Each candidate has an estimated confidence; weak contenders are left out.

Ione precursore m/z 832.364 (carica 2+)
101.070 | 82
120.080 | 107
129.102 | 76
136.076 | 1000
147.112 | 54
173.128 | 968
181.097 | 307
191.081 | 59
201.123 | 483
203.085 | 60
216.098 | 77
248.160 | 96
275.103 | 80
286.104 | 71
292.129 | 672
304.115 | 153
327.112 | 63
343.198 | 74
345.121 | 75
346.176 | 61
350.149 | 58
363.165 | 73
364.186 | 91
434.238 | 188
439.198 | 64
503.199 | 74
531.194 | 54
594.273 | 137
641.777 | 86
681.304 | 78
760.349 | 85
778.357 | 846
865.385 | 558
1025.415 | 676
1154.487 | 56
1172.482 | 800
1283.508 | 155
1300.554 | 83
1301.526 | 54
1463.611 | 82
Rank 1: TVYQFC[Carbamidomethyl]SPSC[Carbamidomethyl]WTK
ID confidence: firm, 99%
Mods: carbamidomethylation on C6 and carbamidomethylation on C10
Calculated mass: 1662.7170 Da
Backbone bonds with an ion: 11 of 12
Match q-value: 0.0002
Observed mass: 1662.713 Da
Peak identities: 101.070 immonium Q, 120.080 immonium F, 129.102 y1-H2O, 136.076 immonium Y, 147.112 y1, 173.128 a2, 201.123 b2, 248.160 y2, 292.129 internal-YQ, 327.112 internal-C[Carbamidomethyl]SP-H2O, 345.121 internal-C[Carbamidomethyl]SP, 346.176 b3-H2O, 364.186 b3, 434.238 y3, 439.198 internal-YQF, 594.273 y4, 641.777 y10-H2O++, 681.304 y5, 760.349 y6-H2O, 778.357 y6, 865.385 y7, 1025.415 y8, 1172.482 y9, 1283.508 y10-NH3, 1300.554 y10, 1463.611 y11

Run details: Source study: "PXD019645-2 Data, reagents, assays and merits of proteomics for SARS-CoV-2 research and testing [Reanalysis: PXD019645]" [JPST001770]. The study provides deep-scale proteomes of cell lines used in SARS-CoV-2 research (Calu-3, Caco-2, ACE2-transfected A549 and Vero E6) and follows proteome changes in Vero E6 cells on viral infection. It also builds spectral libraries for DIA and PRM assays of SARS-CoV-2 proteins. Protease for the digest: trypsin. Acquisition instrument: Orbitrap Fusion Lumos.